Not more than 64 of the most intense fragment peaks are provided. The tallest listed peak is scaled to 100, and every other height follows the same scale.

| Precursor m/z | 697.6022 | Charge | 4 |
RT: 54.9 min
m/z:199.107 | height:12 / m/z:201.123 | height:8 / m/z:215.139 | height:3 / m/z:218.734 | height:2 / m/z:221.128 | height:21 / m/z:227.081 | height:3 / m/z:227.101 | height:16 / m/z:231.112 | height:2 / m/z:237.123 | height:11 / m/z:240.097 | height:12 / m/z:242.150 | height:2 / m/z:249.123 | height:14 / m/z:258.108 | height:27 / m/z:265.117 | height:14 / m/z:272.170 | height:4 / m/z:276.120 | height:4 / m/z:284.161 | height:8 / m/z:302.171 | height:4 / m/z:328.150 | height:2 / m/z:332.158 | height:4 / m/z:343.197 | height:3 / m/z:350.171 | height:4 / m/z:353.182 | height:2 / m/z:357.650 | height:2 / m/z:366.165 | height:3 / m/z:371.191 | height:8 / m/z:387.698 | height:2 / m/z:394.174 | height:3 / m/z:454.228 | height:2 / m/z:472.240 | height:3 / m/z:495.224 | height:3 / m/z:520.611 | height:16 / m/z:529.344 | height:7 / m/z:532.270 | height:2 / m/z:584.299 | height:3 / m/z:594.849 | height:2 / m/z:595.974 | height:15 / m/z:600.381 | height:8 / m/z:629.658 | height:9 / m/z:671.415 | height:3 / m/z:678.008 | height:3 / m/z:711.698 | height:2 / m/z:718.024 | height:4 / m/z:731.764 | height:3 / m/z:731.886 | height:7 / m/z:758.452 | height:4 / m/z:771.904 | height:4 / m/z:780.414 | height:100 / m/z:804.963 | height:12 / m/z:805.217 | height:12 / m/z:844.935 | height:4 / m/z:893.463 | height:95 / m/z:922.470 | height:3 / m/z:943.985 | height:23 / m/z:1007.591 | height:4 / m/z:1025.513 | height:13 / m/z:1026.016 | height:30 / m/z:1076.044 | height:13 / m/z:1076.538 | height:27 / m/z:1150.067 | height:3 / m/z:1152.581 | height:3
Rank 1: STSLTFTYTPEPGPRPHC(+57.02)SAAGAILR, firm, 99%
Modifications: carbamidomethylation on C18 | Intensity explained: 86% | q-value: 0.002 | Measured neutral mass: 2786.380 Da | Order taken from the database: S1-S3, L4-F6, G13-R15, P16-C18, G22-R26
Ion assignments:
- internal TP, 199.107
- internal SL, 201.123
- internal LT, 215.139
- internal TF-CO, 221.128
- internal PE, 227.101
- internal TF-H2O, 231.112
- internal TY-CO, 237.123
- internal GAI, 242.150
- internal TF, 249.123
- b3-H2O+, 258.108
- internal TY, 265.117
- b3+, 276.120
- internal TSL-H2O, 284.161
- internal TSL, 302.171
- internal TPE, 328.150
- internal TFT-H2O, 332.158
- internal TFT, 350.171
- internal TYT, 366.165
- b4-H2O+, 371.191
- b5-H2O+, 472.240
- y15+++, 520.611
- y5+, 529.344
- y17+++, 595.974
- y6+, 600.381
- y18+++, 629.658
- y7+, 671.415
- y14++, 731.886
- y8+, 758.452
- y15-NH3++, 771.904
- y15++, 780.414
- y16++, 844.935
- y17++, 893.463
- y18++, 943.985
- y19++, 1025.513
- y19++ 13C, 1026.016
- y20++, 1076.044
- y20++ 13C, 1076.538
- y11+, 1152.581

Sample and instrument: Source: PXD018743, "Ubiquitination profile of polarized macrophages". In terms of species, the sample is from Mus musculus. Experimental condition: material: macrophages; treatment: interleukin-4; extract: K-ε-GG ubiquitin remnant peptide enrichment. Digested with trypsin. Fragmentation: HCD; instrument: Q Exactive.